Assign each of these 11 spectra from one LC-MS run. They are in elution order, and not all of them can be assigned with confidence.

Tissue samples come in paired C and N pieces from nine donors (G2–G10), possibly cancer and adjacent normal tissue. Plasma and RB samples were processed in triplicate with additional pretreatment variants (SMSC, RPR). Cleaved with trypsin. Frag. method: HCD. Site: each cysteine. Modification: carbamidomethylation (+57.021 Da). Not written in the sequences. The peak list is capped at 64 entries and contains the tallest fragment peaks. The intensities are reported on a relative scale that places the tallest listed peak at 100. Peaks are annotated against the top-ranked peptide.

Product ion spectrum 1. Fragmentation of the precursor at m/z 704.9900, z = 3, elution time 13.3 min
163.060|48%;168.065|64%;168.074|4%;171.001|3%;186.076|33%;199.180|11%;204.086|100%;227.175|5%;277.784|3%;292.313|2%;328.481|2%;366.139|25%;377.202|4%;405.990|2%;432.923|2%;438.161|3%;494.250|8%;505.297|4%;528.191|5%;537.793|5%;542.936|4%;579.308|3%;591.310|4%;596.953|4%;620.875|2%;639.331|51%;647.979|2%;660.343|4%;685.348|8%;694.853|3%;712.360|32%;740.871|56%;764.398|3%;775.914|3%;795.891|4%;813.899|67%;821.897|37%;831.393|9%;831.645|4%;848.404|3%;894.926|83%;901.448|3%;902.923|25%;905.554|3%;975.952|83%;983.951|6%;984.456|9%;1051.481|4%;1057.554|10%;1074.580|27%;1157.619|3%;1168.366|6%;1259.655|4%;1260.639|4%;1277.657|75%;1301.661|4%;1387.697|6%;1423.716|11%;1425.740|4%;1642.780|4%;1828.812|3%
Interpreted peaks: 168.065: ox HexNAc-2H2O | 186.076: ox HexNAc-H2O | 199.180: a2 | 204.086: ox HexNAc | 227.175: b2 | 366.139: ox HexHexNAc | 377.202: y3 | 494.250: Y2^3 | 505.297: y4 | 528.191: ox Hex2HexNAc | 537.793: Y0^2 | 542.936: Y2+Fuc^3 | 639.331: Y1^2 | 712.360: Y1+Fuc^2 | 740.871: Y2^2 | 813.899: Y2+Fuc^2 | 821.897: Y3^2 | 831.393: y7-17 | 848.404: y7 | 902.923: Y4^2 | 983.951: Y5^2 | 984.456: Y5^2+i | 1074.580: Y0 | 1277.657: Y1 | 1423.716: Y1+Fuc | 1642.780: Y3
Possible identities: {"LIDNN(HexNAc2Hex3Fuc1)KTEK": "highly likely"}
Modified residues: an N-glycan of composition HexNAc2Hex3Fuc1 on N5
Calculated monoisotopic mass: 2111.9468 Da

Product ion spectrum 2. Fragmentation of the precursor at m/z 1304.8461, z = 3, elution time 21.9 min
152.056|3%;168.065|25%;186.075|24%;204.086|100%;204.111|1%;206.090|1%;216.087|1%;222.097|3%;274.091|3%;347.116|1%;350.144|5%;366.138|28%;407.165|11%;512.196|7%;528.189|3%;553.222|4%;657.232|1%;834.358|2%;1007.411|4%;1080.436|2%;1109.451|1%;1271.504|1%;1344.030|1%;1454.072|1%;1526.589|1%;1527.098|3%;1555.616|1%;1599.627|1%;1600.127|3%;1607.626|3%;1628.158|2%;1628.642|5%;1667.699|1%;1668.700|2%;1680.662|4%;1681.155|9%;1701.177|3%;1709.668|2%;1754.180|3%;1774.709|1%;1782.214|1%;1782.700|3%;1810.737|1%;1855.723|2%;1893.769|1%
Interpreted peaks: -
Possible identities: no confident match

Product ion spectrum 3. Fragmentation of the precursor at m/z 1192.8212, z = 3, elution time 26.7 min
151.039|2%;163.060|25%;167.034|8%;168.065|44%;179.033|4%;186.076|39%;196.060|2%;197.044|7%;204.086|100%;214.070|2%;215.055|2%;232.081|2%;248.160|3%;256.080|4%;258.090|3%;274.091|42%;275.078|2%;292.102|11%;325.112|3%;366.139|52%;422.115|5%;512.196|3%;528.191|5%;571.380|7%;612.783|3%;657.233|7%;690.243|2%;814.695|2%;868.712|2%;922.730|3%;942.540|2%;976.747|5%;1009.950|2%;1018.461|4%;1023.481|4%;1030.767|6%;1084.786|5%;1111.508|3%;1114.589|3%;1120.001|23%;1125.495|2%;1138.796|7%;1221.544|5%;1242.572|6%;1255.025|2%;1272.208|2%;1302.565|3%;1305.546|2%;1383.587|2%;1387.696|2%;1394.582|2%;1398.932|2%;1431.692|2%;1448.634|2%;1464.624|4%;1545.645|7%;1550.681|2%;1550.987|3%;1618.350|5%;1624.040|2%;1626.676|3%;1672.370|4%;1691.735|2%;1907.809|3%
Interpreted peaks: 168.065: ox HexNAc-2H2O | 186.076: ox HexNAc-H2O | 204.086: ox HexNAc | 248.160: y2 | 275.078: b2 | 366.139: ox HexHexNAc | 422.115: b3 | 528.191: ox Hex2HexNAc | 571.380: y5 | 814.695: Y2^3 | 868.712: Y3^3 | 922.730: Y4^3 | 942.540: y8 | 976.747: Y5^3 | 1018.461: Y0^2 | 1114.589: y10 | 1120.001: Y1^2 | 1221.544: Y2^2 | 1302.565: Y3^2 | 1383.587: Y4^2 | 1387.696: y13 | 1464.624: Y5^2
Possible identities: {"CNM(ox)INGTDGDSFHPLITK carrying about 1541 Da of N-glycan of unsettled composition": "highly likely"}

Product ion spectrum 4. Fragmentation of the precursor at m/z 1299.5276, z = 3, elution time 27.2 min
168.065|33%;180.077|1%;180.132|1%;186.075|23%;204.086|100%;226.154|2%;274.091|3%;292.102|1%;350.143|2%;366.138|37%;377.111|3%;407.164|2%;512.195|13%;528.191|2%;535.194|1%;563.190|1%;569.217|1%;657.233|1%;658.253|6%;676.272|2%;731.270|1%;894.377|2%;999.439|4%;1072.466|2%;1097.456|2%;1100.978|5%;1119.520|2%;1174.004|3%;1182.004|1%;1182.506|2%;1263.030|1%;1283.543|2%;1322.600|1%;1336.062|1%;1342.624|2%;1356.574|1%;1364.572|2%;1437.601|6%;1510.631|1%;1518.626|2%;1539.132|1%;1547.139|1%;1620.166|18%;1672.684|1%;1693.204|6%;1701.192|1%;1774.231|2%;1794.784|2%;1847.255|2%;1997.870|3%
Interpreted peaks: 168.065: ox HexNAc-2H2O | 186.075: ox HexNAc-H2O | 204.086: ox HexNAc | 226.154: int. PK | 274.091: ox NeuAc-H2O | 292.102: ox NeuAc | 366.138: ox HexHexNAc | 377.111: b3 | 512.195: ox HexHexNAcFuc | 528.191: ox Hex2HexNAc | 535.194: a4 | 563.190: b4 | 657.233: ox HexHexNAcNeuAc | 676.272: b5 | 894.377: y8 | 999.439: Y1^2 | 1072.466: Y1+Fuc^2 | 1100.978: Y2^2 | 1119.520: y10 | 1174.004: Y2+Fuc^2 | 1182.004: Y3^2 | 1182.506: Y3^2+i | 1263.030: Y4^2 | 1794.784: Y0 | 1997.870: Y1
Possible identities: {"TCDWLPKPN(HexNAc5Hex4Fuc1NeuAc1)MSASCK isolated at M+1": "highly likely"}
Modified residues: an N-glycan of composition HexNAc5Hex4Fuc1NeuAc1 on N9
Calculated monoisotopic mass: 3894.5514 Da

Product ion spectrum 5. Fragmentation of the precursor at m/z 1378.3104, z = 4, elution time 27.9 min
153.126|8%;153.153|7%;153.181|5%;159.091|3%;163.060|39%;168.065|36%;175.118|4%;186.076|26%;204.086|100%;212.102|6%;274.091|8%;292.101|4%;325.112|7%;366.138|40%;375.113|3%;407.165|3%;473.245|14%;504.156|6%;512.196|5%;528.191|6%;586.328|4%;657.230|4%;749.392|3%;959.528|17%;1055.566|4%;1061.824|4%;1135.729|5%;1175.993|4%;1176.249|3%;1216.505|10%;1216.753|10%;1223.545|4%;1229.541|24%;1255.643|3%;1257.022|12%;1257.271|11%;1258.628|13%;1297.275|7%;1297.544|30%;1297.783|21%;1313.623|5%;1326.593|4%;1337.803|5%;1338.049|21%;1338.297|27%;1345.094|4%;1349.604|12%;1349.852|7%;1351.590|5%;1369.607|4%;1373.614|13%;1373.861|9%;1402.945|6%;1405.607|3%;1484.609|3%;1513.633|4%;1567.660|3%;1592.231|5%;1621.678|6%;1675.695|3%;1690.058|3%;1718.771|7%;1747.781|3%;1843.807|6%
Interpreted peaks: -
Possible identities: no peptide assigned

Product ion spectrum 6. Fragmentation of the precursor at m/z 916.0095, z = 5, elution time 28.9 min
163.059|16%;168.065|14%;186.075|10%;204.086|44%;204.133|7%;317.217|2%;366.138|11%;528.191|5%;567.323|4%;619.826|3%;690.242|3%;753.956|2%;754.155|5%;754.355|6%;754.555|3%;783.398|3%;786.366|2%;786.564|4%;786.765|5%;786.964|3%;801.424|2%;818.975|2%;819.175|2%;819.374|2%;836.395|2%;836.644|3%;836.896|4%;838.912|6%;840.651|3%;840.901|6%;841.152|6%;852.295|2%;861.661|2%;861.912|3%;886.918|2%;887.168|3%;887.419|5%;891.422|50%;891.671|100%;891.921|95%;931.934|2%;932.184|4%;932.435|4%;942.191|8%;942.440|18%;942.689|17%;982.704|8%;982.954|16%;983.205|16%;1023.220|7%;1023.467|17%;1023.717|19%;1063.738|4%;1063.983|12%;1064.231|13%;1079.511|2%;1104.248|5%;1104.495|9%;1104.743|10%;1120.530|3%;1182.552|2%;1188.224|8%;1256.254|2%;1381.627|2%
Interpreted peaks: 168.065: ox HexNAc-2H2O | 186.075: ox HexNAc-H2O | 204.086: ox HexNAc | 204.133: y2 | 317.217: y3 | 366.138: ox HexHexNAc | 528.191: ox Hex2HexNAc | 567.323: b5 | 619.826: b11^2 | 753.956: Y2^5 | 754.155: Y2^5+i | 754.355: Y2^5+2i | 754.555: Y2^5+3i | 783.398: b7 | 786.366: Y3^5 | 786.564: Y3^5+i | 786.765: Y3^5+2i | 786.964: Y3^5+3i | 801.424: y7 | 838.912: b15^2 | 840.651: Y0^4 | 840.901: Y0^4+i | 841.152: Y0^4+2i | 887.419: b16-17^2 | 891.422: Y1^4 | 891.671: Y1^4+i | 891.921: Y1^4+2i | 942.191: Y2^4 | 942.440: Y2^4+i | 942.689: Y2^4+2i | 982.704: Y3^4 | 982.954: Y3^4+i | 983.205: Y3^4+2i | 1023.220: Y4^4 | 1023.467: Y4^4+i | 1023.717: Y4^4+2i | 1063.738: Y5^4 | 1063.983: Y5^4+i | 1064.231: Y5^4+2i | 1079.511: y9 | 1120.530: Y0^3 | 1188.224: Y1^3
Possible identities: {"VVRPDSELGERPPEDN(HexNAc2Hex5)QSFQYDHEAFLGK": "highly likely"}
Modified residues: an N-glycan of composition HexNAc2Hex5 on N16
Calculated monoisotopic mass: 4575.0083 Da

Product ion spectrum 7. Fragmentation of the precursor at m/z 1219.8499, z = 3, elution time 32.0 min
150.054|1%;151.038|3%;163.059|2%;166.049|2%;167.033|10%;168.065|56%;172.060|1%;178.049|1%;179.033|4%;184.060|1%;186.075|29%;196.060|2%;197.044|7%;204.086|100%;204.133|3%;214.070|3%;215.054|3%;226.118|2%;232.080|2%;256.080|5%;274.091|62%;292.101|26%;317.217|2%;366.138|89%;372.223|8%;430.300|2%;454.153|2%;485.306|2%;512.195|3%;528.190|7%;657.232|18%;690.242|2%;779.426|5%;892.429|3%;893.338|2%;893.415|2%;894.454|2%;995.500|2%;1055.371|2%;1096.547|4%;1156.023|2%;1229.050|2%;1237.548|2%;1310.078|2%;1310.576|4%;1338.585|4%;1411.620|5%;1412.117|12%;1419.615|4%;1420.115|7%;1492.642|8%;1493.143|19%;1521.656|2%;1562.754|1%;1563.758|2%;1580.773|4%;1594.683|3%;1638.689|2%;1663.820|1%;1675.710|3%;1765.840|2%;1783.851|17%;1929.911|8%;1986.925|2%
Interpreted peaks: 168.065: ox HexNAc-2H2O | 186.075: ox HexNAc-H2O | 204.086: ox HexNAc | 204.133: y2 | 317.217: y3 | 366.138: ox HexHexNAc | 430.300: y4 | 512.195: ox HexHexNAcFuc | 528.190: ox Hex2HexNAc | 779.426: y7 | 892.429: Y1^2 | 894.454: y8 | 995.500: y9 | 1096.547: y10 | 1156.023: Y4^2 | 1580.773: Y0 | 1783.851: Y1 | 1929.911: Y1+Fuc | 1986.925: Y2
Possible identities: {"EAGNITTDGYEILGK carrying about 2077 Da of N-glycan of unsettled composition": "highly likely"}

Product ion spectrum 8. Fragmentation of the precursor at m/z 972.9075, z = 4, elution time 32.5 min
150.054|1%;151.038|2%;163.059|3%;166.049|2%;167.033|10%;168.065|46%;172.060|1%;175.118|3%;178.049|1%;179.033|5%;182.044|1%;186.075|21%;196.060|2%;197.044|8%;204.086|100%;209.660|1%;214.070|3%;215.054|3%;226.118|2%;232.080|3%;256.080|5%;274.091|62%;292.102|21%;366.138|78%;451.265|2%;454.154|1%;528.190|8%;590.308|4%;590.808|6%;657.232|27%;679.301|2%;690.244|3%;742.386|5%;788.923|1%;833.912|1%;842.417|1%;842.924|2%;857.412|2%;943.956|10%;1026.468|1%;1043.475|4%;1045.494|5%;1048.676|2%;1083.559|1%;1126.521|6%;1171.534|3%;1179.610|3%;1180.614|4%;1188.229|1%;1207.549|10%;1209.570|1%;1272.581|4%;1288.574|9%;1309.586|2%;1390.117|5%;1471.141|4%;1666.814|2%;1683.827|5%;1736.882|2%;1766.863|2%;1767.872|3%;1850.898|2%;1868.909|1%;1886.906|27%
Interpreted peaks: 168.065: ox HexNAc-2H2O | 175.118: y1 | 186.075: ox HexNAc-H2O | 204.086: ox HexNAc | 274.091: ox NeuAc-H2O | 292.102: ox NeuAc | 366.138: ox HexHexNAc | 451.265: y3 | 528.190: ox Hex2HexNAc | 657.232: ox HexHexNAcNeuAc | 742.386: y5 | 842.417: Y0^2 | 842.924: Y0^2+i | 857.412: y6 | 943.956: Y1^2 | 1043.475: y8 | 1045.494: Y2^2 | 1126.521: Y3^2 | 1171.534: y9 | 1207.549: Y4^2 | 1272.581: y10 | 1288.574: Y5^2 | 1683.827: Y0 | 1886.906: Y1
Possible identities: {"LAN(HexNAc4Hex5NeuAc2)LTQGEDQYYLR": "highly likely"}
Modified residues: an N-glycan of composition HexNAc4Hex5NeuAc2 on N3
Calculated monoisotopic mass: 3887.5988 Da

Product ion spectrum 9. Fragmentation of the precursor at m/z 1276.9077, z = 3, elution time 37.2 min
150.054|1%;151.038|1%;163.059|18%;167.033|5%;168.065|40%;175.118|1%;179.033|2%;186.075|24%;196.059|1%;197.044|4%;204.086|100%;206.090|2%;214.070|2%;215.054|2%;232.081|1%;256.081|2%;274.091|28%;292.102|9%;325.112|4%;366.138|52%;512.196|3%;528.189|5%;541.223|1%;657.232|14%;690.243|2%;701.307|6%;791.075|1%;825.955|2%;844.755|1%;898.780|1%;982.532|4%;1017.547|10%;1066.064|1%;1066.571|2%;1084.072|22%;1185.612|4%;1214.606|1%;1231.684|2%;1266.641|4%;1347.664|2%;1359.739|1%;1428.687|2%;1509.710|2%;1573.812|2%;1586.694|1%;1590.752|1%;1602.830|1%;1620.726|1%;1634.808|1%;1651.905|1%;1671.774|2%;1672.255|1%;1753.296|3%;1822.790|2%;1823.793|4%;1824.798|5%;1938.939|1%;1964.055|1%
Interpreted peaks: 168.065: ox HexNAc-2H2O | 186.075: ox HexNAc-H2O | 204.086: ox HexNAc | 366.138: ox HexHexNAc | 528.189: ox Hex2HexNAc | 844.755: Y3^3 | 898.780: Y4^3 | 982.532: Y0^2 | 1017.547: y8 | 1084.072: Y1^2 | 1185.612: Y2^2 | 1231.684: y10 | 1266.641: Y3^2 | 1347.664: Y4^2 | 1359.739: y11 | 1428.687: Y5^2 | 1573.812: b13 | 1964.055: Y0
Possible identities: {"NYTLLQTIPPFERPFK plus an N-glycan near 1865 Da; its composition is open": "highly likely"}

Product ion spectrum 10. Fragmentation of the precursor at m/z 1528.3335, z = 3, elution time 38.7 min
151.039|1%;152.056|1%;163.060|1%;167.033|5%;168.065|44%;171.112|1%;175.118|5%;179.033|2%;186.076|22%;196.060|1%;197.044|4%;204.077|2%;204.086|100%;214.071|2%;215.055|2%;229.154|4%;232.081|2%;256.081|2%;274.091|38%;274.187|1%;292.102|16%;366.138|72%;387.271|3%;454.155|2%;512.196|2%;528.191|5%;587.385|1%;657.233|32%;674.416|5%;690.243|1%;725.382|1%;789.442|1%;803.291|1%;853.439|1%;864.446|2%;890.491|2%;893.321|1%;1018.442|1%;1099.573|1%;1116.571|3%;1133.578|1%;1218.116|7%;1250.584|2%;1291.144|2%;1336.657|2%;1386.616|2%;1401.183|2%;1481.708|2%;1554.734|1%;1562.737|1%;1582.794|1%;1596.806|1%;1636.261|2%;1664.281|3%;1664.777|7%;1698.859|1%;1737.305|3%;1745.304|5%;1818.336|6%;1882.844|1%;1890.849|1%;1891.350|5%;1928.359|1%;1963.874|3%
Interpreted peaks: 168.065: ox HexNAc-2H2O | 175.118: y1 | 186.076: ox HexNAc-H2O | 204.086: ox HexNAc | 274.091: ox NeuAc-H2O | 274.187: y2 | 292.102: ox NeuAc | 366.138: ox HexHexNAc | 387.271: y3 | 512.196: ox HexHexNAcFuc | 528.191: ox Hex2HexNAc | 587.385: y5 | 657.233: ox HexHexNAcNeuAc | 674.416: y6 | 725.382: b7 | 789.442: y7 | 853.439: b8 | 890.491: y8 | 1099.573: b10 | 1133.578: y10 | 1218.116: Y1^2 | 1291.144: Y1+Fuc^2 | 1481.708: Y4^2 | 1562.737: Y5^2
Possible identities: {"LDAPTNLQFVN(HexNAc4Hex5Fuc1NeuAc2)ETDSTVLVR": "highly likely"}
Modified residues: an N-glycan of composition HexNAc4Hex5Fuc1NeuAc2 on N11
Calculated monoisotopic mass: 4581.9737 Da

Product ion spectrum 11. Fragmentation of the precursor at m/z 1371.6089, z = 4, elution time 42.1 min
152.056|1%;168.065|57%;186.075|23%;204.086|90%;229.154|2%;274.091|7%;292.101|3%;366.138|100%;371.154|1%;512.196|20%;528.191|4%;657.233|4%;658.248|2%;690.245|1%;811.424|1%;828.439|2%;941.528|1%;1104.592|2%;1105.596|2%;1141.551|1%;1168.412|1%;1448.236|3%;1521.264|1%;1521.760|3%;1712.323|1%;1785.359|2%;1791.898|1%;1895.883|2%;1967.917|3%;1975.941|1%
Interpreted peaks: -
Possible identities: no reliable match